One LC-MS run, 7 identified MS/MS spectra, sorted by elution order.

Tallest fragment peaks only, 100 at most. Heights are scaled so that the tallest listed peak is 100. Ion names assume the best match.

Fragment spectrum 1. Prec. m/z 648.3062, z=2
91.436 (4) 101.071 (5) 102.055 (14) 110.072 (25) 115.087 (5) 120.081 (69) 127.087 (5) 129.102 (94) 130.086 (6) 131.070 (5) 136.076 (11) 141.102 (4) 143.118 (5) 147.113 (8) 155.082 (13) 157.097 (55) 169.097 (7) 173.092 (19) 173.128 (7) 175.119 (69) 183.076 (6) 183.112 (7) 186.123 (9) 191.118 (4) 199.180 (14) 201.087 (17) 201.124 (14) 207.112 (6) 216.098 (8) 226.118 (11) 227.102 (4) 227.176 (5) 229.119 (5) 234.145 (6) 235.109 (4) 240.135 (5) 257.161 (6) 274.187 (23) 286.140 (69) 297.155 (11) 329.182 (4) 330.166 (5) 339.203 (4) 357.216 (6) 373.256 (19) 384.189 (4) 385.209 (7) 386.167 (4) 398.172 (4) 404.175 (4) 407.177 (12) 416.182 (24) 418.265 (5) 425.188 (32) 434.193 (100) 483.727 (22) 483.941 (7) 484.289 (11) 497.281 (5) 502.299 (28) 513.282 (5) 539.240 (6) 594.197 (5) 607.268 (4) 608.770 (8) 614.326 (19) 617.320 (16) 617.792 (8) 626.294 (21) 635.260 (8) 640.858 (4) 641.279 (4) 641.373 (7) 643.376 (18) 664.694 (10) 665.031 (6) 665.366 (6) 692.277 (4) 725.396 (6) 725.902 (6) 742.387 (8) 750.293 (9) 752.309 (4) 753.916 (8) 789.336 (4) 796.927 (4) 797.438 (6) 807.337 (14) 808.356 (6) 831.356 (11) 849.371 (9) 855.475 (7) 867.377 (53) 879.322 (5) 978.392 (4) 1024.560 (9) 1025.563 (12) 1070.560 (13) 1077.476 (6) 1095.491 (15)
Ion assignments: 175.119 y1 +R, 274.187 y2 +V, 373.256 y3 +V, 502.299 y4 +E, 617.320 y5 +D, 867.377 y7 +PE[Cation:Al], 434.193 y7^2+, 483.727 y8^2+ +V, 1095.491 y9 +E, 201.124 b2 +TV, 330.166 b3 +E, 257.161 y2-NH3, 484.289 y4-H2O, 752.309 y6-H2O, 849.371 y7-H2O, 425.188 y7-H2O^2+, 1077.476 y9-H2O, 539.240 y9-H2O^2+, 183.112 b2-H2O, 173.128 a2, 594.197 internal-PE[Cation:Al]DEV, 102.055 imm(E)
Best hit: TVEVPEDEVVR with an aluminium ion in place of three protons (+23.958 Da); the site is not settled
Probability: 90%
Observed mass: 1294.598 Da

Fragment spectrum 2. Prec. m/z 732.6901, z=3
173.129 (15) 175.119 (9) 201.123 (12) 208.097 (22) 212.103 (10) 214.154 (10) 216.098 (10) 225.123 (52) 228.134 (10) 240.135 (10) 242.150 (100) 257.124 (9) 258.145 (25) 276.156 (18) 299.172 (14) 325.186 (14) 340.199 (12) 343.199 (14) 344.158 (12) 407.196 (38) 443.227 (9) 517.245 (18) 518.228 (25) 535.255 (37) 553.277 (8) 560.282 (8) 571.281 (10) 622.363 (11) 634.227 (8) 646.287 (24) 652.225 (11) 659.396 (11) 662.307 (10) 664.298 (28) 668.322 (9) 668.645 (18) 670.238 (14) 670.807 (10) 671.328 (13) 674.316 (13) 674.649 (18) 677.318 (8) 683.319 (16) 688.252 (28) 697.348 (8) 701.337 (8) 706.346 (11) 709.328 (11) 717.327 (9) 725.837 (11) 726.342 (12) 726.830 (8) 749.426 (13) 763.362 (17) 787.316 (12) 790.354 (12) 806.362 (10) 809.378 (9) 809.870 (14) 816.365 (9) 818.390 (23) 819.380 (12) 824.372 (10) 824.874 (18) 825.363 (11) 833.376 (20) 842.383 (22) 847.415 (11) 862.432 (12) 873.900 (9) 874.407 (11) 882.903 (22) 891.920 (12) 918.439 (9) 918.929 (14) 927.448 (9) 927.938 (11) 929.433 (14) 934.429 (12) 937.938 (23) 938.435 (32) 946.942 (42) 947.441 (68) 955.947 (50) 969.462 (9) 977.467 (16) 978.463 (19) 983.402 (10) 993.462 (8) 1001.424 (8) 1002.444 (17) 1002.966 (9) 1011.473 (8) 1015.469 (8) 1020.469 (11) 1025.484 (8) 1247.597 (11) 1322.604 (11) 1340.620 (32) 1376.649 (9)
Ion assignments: 276.156 y2 +EK, 407.196 y3 +M, 535.255 y4 +Q, 664.298 y5 +E, 763.362 y6 +V, 862.432 y7 +V, 1001.424 y8 +D[Cation:Al], 1340.620 y11 +PNK, 670.807 y11^2+, 842.383 y14^2+ +SQQ, 891.920 y15^2+ +V, 927.448 y16^2+ +A, 242.150 b2 +LQ, 343.199 b3 +T, 1025.484 b18^2+, 258.145 y2-H2O, 517.245 y4-H2O, 518.228 y4-NH3, 646.287 y5-H2O, 983.402 y8-H2O, 1322.604 y11-H2O, 662.307 y11-NH3^2+, 725.837 y12-H2O^2+, 790.354 y13-NH3^2+, 833.376 y14-H2O^2+, 882.903 y15-H2O^2+, 918.439 y16-H2O^2+, 918.929 y16-NH3^2+, 969.462 y17-NH3^2+, 225.123 b2-NH3, 325.186 b3-H2O, 214.154 a2, 212.103 internal-PN, 216.098 internal-SQ, 257.124 internal-QQ, 340.199 internal-PNK, 344.158 internal-SQQ, 443.227 internal-VSQQ, 677.318 internal-PNKD[Cation:Al]VV, 726.342 y12-H2O^2+ isotope
Best hit: LQTAVSQQPNKDVVEQMEK plus an aluminium ion in place of three protons (+23.958 Da), site not determined
Probability: 90%
Observed mass: 2195.048 Da

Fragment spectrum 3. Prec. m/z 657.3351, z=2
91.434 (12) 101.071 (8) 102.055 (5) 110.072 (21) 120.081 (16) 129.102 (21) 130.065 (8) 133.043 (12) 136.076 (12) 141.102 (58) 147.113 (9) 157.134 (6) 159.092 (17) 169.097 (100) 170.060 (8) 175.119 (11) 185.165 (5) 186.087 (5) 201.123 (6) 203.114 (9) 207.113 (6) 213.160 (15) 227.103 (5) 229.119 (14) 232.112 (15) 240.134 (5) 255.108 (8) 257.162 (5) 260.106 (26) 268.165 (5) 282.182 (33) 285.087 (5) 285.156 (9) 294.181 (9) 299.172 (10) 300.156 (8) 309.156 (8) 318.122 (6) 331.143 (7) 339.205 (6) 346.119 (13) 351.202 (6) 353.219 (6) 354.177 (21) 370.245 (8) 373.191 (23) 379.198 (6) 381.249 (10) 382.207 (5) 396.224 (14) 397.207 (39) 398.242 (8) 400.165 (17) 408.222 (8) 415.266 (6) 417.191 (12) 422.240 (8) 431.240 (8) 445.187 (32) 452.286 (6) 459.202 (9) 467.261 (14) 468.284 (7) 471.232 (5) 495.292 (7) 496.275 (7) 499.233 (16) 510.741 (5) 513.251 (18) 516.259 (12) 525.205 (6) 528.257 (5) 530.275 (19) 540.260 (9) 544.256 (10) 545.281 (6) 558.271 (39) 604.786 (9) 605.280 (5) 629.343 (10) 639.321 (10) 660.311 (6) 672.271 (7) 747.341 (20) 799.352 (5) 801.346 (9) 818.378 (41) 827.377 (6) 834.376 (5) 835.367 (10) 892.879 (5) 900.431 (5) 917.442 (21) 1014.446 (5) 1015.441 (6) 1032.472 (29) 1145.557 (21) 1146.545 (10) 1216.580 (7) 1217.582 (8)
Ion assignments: 147.113 y1 +K, 294.181 y2 +F, 431.240 y3 +H, 545.281 y4 +N, 660.311 y5 +D, 747.341 y6 +S, 818.378 y7 +A, 917.442 y8 +V, 1032.472 y9 +D, 1145.557 y10 +L, 1216.580 y11 +A, 169.097 b2 +PA, 282.182 b3 +L, 397.207 b4 +D, 496.275 b5 +V, 510.741 b10^2+, 129.102 y1-H2O, 528.257 y4-NH3, 801.346 y7-NH3, 900.431 y8-NH3, 1015.441 y9-NH3, 379.198 b4-H2O, 141.102 a2, 468.284 a5, 300.156 internal-ALD, 110.072 imm(H), 120.081 imm(F), 1217.582 y11 isotope
Best hit: PALDVASDNHFK
Probability: 90%
Observed mass: 1312.656 Da
Order taken from the database: none

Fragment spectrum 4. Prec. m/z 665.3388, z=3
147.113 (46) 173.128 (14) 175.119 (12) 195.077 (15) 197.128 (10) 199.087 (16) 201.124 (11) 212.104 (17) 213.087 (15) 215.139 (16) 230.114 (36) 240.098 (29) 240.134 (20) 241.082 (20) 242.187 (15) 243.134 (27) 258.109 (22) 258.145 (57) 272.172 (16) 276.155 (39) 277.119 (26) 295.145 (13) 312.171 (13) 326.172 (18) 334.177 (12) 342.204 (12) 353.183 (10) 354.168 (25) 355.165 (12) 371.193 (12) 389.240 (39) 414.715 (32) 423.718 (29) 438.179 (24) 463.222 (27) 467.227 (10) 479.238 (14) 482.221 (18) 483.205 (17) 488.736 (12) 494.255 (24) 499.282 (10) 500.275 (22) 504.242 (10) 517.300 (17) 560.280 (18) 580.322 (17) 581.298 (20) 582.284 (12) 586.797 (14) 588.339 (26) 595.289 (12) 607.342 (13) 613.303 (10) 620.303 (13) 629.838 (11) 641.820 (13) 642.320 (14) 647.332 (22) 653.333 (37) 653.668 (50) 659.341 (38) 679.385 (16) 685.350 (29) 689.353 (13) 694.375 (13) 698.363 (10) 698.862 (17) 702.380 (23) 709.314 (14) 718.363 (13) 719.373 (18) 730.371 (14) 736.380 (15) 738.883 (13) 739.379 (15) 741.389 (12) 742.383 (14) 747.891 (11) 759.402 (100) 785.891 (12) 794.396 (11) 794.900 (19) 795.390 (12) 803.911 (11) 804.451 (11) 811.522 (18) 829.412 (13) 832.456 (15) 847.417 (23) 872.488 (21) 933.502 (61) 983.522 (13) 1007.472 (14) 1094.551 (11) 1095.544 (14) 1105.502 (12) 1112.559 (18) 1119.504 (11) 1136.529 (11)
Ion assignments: 147.113 y1 +K, 276.155 y2 +E, 389.240 y3 +L, 517.300 y4 +Q, 588.339 y5 +A, 702.380 y6 +N, 759.402 y7 +G, 872.488 y8 +I, 641.820 y11^2+ +KE[Cation:Al]E, 698.363 y12^2+ +L, 747.891 y13^2+ +V, 258.109 b2 +QE, 371.193 b3 +I, 258.145 y2-H2O, 499.282 y4-H2O, 500.275 y4-NH3, 685.350 y6-NH3, 741.389 y7-H2O, 742.383 y7-NH3, 983.522 y9-H2O, 1136.529 y10-H2O, 689.353 y12-H2O^2+, 738.883 y13-H2O^2+, 739.379 y13-NH3^2+, 803.911 y14-NH3^2+, 240.098 b2-H2O, 241.082 b2-NH3, 353.183 b3-H2O, 354.168 b3-NH3, 482.221 b4-H2O, 483.205 b4-NH3, 581.298 b5-H2O, 582.284 b5-NH3, 694.375 b6-H2O, 488.736 b8-NH3^2+, 1105.502 b9-NH3, 230.114 a2, 659.341 parent-H2O^3+, 215.139 internal-EI-CO, 242.187 internal-LK, 243.134 internal-EI, 342.204 internal-IEV, 494.255 internal-VLKE[Cation:Al], 642.320 y11^2+ isotope, 698.862 y12^2+ isotope
Best hit: QEIEVLKEEIGNAQLEK and an aluminium ion in place of three protons (+23.958 Da), position not fixed by the fragments
Probability: 90%
Observed mass: 1992.995 Da

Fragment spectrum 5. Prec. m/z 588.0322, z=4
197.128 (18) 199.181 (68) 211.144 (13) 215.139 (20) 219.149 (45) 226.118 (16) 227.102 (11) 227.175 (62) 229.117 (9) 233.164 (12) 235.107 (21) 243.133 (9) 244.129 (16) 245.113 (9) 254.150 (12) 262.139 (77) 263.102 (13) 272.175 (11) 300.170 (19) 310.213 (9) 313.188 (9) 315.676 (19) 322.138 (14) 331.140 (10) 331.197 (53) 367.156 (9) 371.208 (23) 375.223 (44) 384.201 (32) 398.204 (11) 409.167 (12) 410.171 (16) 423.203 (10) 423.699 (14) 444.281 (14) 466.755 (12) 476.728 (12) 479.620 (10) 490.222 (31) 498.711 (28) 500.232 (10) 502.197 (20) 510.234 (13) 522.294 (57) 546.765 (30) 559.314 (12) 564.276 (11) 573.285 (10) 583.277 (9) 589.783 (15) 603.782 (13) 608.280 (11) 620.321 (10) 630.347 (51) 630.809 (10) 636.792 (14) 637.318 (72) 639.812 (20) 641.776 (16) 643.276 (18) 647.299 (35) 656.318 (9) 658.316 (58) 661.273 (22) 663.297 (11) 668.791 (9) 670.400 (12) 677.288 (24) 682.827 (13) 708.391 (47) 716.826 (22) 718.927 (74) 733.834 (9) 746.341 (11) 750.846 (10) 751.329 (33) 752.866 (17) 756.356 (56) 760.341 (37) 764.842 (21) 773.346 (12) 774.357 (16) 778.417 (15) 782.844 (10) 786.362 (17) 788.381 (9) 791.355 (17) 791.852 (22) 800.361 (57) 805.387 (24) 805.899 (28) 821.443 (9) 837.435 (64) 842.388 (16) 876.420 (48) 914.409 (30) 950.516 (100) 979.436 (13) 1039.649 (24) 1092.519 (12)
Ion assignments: 262.139 y2 +DK, 375.223 y3 +L, 522.294 y4 +F, 661.273 y5 +D[Cation:Al], 331.140 y5^2+, 774.357 y6 +L, 423.203 y7^2+ +A, 384.201 b3 +FVH, 842.388 b7, 979.436 b8 +H, 490.222 b8^2+, 1092.519 b9 +L, 546.765 b9^2+, 639.812 b11^2+ +VS, 752.866 b13^2+ +PE, 788.381 b14^2+ +A, 914.409 b16^2+ +LD[Cation:Al], 244.129 y2-H2O, 245.113 y2-NH3, 643.276 y5-H2O, 322.138 y5-H2O^2+, 756.356 y6-H2O, 630.809 b11-H2O^2+, 219.149 a2
Best hit: FVHSENQHLVSPEALDFLDK plus an aluminium ion in place of three protons (+23.958 Da), site not determined
Probability: 90%
Observed mass: 2348.100 Da

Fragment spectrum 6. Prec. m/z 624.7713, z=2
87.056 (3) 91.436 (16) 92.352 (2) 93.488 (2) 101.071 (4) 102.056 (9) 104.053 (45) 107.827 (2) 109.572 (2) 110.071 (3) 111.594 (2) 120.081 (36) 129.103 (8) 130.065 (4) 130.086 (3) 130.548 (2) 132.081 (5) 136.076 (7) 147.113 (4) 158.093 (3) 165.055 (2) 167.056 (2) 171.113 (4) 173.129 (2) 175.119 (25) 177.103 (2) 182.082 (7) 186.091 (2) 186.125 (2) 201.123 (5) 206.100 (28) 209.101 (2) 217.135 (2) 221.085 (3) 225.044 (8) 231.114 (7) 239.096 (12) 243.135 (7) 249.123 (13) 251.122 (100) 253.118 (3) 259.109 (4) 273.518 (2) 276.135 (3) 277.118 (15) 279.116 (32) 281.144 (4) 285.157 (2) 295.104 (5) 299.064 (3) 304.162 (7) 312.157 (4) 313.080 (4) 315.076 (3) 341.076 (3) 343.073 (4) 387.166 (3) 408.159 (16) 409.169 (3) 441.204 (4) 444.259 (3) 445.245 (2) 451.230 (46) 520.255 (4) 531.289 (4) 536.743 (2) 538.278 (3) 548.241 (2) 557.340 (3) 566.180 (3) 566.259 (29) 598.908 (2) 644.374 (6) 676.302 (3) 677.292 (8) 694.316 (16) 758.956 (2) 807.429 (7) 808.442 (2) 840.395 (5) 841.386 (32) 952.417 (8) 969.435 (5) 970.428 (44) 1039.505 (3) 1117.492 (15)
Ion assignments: 175.119 y1 +R, 304.162 y2 +E, 451.230 y3 +F, 566.259 y4 +N[Deamidated], 694.316 y5 +Q, 841.386 y6 +F, 970.428 y7 +E, 1117.492 y8 +F, 279.116 b2 +MF, 408.159 b3 +E, 158.093 y1-NH3, 676.302 y5-H2O, 677.292 y5-NH3, 952.417 y7-H2O, 251.122 a2, 249.123 internal-FE-CO, 259.109 internal-FE-H2O, 276.135 internal-FQ, 277.118 internal-FE, 101.071 imm(Q), 102.056 imm(E), 104.053 imm(M), 120.081 imm(F)
Best hit: MFEFQN[Deamidated]FER
Probability: 99%
Observed mass: 1247.528 Da
Order taken from the database: none

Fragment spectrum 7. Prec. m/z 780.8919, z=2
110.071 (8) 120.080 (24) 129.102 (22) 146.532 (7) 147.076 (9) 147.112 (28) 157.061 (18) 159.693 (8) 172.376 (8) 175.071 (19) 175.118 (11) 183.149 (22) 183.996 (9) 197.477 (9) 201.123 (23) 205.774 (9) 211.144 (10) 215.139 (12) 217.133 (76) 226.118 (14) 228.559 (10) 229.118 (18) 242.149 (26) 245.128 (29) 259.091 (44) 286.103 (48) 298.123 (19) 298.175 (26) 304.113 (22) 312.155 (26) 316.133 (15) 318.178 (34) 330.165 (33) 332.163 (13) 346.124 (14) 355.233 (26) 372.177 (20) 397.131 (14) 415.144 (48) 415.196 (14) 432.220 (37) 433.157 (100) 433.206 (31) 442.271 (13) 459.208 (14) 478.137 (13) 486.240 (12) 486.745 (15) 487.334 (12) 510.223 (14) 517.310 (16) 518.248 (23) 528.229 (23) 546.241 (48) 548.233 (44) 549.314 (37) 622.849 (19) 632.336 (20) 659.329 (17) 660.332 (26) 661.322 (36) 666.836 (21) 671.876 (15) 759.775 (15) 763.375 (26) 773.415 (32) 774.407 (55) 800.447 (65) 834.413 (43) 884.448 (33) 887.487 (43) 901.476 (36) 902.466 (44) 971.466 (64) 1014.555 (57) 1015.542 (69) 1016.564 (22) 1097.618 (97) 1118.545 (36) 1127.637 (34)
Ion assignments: 147.112 y1 +K, 318.178 y3 +GN, 433.206 y4 +N[Deamidated], 548.233 y5 +D, 661.322 y6 +L, 774.407 y7 +L, 902.466 y8 +Q, 1015.542 y9 +L, 175.071 b2 +SS, 304.113 b3 +E, 433.157 b4 +E, 546.241 b5 +I, 659.329 b6 +L, 129.102 y1-H2O, 415.196 y4-H2O, 884.448 y8-H2O, 157.061 b2-H2O, 286.103 b3-H2O, 415.144 b4-H2O, 528.229 b5-H2O, 147.076 a2, 518.248 a5, 346.124 internal-SEE, 355.233 internal-ILQ, 372.177 internal-EEI, 459.208 internal-SEEI
Best hit: SSEEILQLLDN[Deamidated]GNK
Probability: 90%
Observed mass: 1559.769 Da
Order taken from the database: G12-N13

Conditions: Species of origin: Mus musculus. The sample: strain: B16F10; material: cells; genotype: stable expression of TurboID-MFN2; extract: streptavidin pull-down of biotinylated proteins. Cleavage enzyme: trypsin. MS instrument: Q Exactive | fragmentation: HCD.